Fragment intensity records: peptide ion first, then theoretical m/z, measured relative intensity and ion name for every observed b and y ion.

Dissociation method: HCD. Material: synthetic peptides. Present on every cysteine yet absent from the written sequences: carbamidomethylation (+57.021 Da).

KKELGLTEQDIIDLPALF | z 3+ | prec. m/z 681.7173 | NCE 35
129.102	3	b2²⁺
166.086	100	y1
257.197	1	b2
279.170	27	y2
350.207	1	y3
386.240	1	b3
447.260	5	y4
450.263	1	b8²⁺
499.324	2	b4
514.293	1	b9²⁺
556.345	1	b5
560.344	1	y5
571.806	11	b10²⁺
628.348	14	b11²⁺
669.429	5	b6
684.890	7	b12²⁺
742.404	44	b13²⁺
770.477	2	b7
798.946	32	b14²⁺
847.472	4	b15²⁺
882.991	13	b16²⁺
899.520	1	b8
939.533	2	b17²⁺
1027.578	1	b9
1142.605	2	b10
1255.689	2	b11
1368.773	1	b12

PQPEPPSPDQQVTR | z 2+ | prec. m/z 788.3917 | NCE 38
175.119	9	y1
226.119	76	b2
276.167	4	y2
323.171	2	b3
375.235	3	y3
422.220	15	y7²⁺
452.214	6	b4
465.736	6	y8²⁺
503.294	4	y4
514.262	22	y9²⁺
562.788	100	y10²⁺
631.352	40	y5
746.379	4	y6
843.432	29	y7
930.464	18	y8
1027.517	38	y9
1124.569	89	y10
1253.612	4	y11
1350.665	41	y12

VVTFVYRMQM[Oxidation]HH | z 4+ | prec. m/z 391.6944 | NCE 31
156.077	100	y1
199.144	13	b2
293.136	5	y2
300.192	4	b3
373.173	1	y8³⁺
422.195	1	y9³⁺
428.189	2	y6²⁺
440.171	1	y3
447.260	1	b4
509.721	26	y7²⁺
559.255	40	y8²⁺
632.789	21	y9²⁺
683.313	8	y10²⁺
699.270	2	y5